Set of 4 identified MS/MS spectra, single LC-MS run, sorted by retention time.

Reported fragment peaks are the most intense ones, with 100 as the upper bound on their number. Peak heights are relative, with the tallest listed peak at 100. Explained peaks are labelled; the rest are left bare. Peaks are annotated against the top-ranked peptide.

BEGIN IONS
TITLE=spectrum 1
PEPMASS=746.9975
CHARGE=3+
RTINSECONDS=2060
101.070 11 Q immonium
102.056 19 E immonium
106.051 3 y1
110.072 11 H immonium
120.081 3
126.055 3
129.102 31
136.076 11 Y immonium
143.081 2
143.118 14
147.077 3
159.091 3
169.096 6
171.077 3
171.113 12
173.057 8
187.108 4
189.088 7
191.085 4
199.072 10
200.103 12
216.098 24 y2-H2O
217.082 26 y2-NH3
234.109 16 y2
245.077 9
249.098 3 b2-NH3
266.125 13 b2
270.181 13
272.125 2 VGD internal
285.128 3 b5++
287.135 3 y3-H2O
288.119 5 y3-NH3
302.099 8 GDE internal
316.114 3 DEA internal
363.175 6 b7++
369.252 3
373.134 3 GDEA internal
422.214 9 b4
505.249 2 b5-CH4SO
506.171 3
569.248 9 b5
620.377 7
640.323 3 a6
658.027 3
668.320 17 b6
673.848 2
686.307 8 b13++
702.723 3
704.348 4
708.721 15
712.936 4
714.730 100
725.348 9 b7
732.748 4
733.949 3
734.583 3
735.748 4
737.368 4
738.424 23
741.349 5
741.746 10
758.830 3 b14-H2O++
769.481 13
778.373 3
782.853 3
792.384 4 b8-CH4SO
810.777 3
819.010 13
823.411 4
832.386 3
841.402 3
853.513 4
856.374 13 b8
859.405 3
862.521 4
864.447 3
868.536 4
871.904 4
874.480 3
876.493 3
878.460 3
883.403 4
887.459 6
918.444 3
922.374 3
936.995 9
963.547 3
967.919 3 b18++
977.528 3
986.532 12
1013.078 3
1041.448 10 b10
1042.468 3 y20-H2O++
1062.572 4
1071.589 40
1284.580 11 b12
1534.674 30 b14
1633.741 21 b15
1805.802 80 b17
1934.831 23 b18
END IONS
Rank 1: HQGVM[Oxidation]VGMGQKDSYVGDEAQS
Match probability: 99%
Modified residues: oxidation on M5; Molecular formula: C91H143N27O35S2; Precursor error: +1.1 ppm; Measured neutral mass: 2237.971 Da

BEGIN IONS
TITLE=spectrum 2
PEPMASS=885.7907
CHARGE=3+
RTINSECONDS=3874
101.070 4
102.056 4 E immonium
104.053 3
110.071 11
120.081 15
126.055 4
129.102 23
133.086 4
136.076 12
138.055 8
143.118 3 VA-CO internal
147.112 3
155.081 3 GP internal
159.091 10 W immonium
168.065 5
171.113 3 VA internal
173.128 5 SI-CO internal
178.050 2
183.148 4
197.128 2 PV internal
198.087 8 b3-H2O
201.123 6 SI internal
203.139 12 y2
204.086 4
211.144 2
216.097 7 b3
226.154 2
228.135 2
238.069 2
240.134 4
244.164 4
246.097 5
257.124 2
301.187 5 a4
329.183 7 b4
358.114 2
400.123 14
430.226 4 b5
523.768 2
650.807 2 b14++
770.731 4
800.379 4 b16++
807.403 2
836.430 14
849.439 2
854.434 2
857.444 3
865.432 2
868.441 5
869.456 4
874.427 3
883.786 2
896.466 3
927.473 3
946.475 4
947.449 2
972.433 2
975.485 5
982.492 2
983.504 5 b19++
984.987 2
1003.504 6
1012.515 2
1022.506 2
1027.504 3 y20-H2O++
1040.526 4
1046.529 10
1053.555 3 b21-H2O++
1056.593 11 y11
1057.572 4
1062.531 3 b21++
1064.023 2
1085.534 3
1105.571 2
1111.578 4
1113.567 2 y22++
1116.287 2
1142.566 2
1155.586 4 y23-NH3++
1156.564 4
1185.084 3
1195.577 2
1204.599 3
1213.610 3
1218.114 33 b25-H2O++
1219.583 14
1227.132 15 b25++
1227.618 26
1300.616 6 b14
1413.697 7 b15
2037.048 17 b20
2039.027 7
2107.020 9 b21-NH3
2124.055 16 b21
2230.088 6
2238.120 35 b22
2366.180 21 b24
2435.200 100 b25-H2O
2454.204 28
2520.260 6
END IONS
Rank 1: GSAITGPVAKECADLWPRIASNAGSIA
Match probability: 90%
Modified residues: none; Molecular formula: C115H187N33O37S; Precursor error: +0.6 ppm; From protein: Large ribosomal subunit protein uL14 (Rpl23, P62830); Protein positions: 114-140; Measured neutral mass: 2654.350 Da

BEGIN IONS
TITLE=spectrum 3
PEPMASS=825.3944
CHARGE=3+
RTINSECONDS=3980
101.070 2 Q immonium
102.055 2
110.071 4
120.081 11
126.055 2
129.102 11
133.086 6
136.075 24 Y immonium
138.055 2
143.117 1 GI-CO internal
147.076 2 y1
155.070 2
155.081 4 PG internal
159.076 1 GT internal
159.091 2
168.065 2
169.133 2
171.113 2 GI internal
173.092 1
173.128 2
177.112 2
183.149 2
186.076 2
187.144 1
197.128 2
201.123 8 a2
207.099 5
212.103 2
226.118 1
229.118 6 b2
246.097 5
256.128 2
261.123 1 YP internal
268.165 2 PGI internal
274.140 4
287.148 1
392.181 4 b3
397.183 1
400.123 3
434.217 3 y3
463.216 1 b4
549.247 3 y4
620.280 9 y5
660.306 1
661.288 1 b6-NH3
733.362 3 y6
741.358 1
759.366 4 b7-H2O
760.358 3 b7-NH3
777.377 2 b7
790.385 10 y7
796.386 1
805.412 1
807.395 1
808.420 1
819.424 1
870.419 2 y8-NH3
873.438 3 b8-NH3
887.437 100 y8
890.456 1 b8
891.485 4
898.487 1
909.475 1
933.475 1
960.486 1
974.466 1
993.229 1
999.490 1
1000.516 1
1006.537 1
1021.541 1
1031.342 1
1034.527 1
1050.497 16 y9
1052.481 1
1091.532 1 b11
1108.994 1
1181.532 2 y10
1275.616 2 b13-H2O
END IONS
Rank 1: DLYANTVLSGGTTMYPGIADRMQ
Match probability: 99%
Modified residues: none; Molecular formula: C106H168N28O36S2; Precursor error: -0.2 ppm; Measured neutral mass: 2473.161 Da

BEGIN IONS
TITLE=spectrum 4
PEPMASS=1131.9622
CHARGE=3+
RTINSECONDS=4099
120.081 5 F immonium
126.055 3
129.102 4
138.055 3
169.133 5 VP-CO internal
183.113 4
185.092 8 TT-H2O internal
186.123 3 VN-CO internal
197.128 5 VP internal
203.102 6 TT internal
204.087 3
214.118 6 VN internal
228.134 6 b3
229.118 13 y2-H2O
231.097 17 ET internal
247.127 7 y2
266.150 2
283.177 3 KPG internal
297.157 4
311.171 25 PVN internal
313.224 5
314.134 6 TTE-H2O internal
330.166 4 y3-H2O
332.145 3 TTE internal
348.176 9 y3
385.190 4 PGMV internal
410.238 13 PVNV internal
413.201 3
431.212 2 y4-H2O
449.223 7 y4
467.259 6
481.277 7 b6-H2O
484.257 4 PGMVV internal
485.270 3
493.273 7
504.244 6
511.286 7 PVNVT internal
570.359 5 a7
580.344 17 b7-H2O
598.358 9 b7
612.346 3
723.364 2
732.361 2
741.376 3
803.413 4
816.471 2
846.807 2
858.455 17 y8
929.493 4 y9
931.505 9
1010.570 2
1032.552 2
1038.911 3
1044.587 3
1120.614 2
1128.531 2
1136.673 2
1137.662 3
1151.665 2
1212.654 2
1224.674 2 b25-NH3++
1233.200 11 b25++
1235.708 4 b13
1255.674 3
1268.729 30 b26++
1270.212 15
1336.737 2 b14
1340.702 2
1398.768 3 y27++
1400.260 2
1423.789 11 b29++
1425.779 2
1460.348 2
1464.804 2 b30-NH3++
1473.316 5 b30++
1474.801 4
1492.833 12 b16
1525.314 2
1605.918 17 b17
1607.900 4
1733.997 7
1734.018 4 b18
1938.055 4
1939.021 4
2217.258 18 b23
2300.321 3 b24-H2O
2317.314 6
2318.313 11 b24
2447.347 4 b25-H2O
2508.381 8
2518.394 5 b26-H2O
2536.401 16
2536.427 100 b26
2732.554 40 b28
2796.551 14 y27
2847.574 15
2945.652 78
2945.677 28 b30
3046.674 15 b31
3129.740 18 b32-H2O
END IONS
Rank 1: IGGIGTVPVGRVETGVLKPGMVVTFAPVNVTTEV
Match probability: 90%
Modified residues: none; Molecular formula: C153H257N39O45S; Precursor error: -2.8 ppm; From protein: Elongation factor 1-alpha 1 (Eef1a1, P10126); Protein positions: 256-289; Measured neutral mass: 3392.865 Da

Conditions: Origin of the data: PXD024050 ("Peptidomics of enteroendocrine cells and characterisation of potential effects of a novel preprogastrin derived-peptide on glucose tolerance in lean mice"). Biological source: Mus musculus. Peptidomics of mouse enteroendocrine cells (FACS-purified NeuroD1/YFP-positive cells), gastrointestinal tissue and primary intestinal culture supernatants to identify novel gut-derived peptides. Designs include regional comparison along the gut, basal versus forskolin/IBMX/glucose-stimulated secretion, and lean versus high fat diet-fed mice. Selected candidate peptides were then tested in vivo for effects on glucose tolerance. Digest: trypsin. Instrument for these spectra: Q Exactive.